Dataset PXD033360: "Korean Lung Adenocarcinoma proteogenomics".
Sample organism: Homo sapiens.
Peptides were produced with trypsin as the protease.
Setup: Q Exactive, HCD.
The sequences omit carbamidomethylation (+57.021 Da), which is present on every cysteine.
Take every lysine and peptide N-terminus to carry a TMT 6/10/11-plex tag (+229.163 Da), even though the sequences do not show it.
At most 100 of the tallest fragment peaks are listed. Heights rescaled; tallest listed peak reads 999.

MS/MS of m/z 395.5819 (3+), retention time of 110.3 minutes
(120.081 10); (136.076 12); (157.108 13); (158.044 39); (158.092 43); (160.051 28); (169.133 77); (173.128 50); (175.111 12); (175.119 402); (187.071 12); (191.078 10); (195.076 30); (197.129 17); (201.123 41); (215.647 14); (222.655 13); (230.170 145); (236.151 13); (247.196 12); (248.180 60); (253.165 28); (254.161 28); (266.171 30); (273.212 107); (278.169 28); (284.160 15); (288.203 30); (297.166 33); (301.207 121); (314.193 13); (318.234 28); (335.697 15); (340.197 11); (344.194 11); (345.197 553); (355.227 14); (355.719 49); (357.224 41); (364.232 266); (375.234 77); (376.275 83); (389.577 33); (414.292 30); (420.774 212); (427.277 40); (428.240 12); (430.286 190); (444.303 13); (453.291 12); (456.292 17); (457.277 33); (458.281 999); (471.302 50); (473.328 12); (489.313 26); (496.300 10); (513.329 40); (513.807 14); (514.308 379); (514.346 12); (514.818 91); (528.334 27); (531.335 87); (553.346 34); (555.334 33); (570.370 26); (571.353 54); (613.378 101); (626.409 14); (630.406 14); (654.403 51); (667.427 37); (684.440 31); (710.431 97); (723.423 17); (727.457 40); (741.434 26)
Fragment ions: 175.119 y1 +R | 444.303 y3 +LR | 222.655 y3(2+) | 531.335 y4 +S | 266.171 y4(2+) | 630.406 y5 +V | 727.457 y6 +P | 364.232 y6(2+) | 420.774 y7(2+) +L | 345.197 b1 +D | 458.281 b2 +L | 555.334 b3 +P | 654.403 b4 +V | 741.434 b5 +S | 157.108 y1-18 | 158.092 y1-17 | 314.193 y2-17 | 427.277 y3-17 | 513.329 y4-18 | 514.308 y4-17 | 613.378 y5-17 | 710.431 y6-17 | 355.227 y6-18(2+) | 355.719 y6-17(2+) | 723.423 b5-18 | 430.286 a2 | 626.409 a4 | 389.577 precursor-18(3+) | 169.133 PV-28 internal | 173.128 SL-28 internal | 197.129 PV internal | 201.123 SL internal | 284.160 PVS internal | 357.224 SLR internal | 456.292 VSLR internal | 553.346 PVSLR internal | 230.170 cleaved tag
Candidates:
1. DLPVSLRR - near certain
Modifications: only the fixed ones | Chemical formula: C49[13C]4H94N15[15N]O14 | Theoretical neutral mass: 1183.7240 Da | Mass error: -0.1 ppm | Intensity explained: 76% | Backbone bonds with an ion: 6 of 7 | Species: Homo sapiens